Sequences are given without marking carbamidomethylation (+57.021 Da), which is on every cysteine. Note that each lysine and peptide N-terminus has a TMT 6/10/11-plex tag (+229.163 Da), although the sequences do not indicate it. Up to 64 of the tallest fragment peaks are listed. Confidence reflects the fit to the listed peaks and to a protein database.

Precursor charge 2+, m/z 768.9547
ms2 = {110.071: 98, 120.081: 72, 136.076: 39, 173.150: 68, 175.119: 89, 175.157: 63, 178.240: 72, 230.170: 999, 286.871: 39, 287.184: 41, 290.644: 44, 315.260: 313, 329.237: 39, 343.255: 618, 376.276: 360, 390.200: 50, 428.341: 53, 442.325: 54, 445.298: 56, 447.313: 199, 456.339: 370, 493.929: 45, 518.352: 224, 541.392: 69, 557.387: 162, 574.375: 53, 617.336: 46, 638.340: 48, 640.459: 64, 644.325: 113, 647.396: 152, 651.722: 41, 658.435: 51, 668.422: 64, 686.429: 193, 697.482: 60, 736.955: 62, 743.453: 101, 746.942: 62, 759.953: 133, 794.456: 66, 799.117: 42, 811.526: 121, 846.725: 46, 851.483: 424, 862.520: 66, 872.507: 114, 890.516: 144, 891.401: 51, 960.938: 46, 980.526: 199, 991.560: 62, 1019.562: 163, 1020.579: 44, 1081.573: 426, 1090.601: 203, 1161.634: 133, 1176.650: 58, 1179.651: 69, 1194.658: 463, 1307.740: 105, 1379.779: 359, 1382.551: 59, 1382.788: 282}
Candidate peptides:
#1 IITEGFEAAK [high]
Calculated mass: 1535.8965 Da
Precursor error: -1.1 ppm
Share of listed intensity explained: 71%
Bond coverage: 9 of 9
Explained peaks: 376.276 [y1]; 447.313 [y2]; 518.352 [y3]; 647.396 [y4]; 794.456 [y5]; 851.483 [y6]; 980.526 [y7]; 1081.573 [y8]; 1194.658 [y9]; 343.255 [b1]; 456.339 [b2]; 557.387 [b3]; 686.429 [b4]; 743.453 [b5]; 890.516 [b6]; 1019.562 [b7]; 1090.601 [b8]; 1161.634 [b9]; 1176.650 [y9-H2O]; 668.422 [b4-H2O]; 872.507 [b6-H2O]; 315.260 [a1]; 428.341 [a2]; 658.435 [a4]; 862.520 [a6]; 991.560 [a7]; 759.953 [p-H2O 2+]; 120.081 [immonium F]; 230.170 [cleaved tag]

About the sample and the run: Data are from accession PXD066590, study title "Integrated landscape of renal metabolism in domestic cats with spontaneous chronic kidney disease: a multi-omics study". The sample was taken from Felis catus. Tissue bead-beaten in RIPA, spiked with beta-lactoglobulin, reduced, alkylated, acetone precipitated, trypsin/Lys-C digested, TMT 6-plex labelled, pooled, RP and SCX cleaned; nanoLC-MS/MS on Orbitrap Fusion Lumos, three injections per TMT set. Recorded for this sample: material: kidney medulla. The sample was digested using trypsin. Data acquired on Orbitrap Fusion Lumos.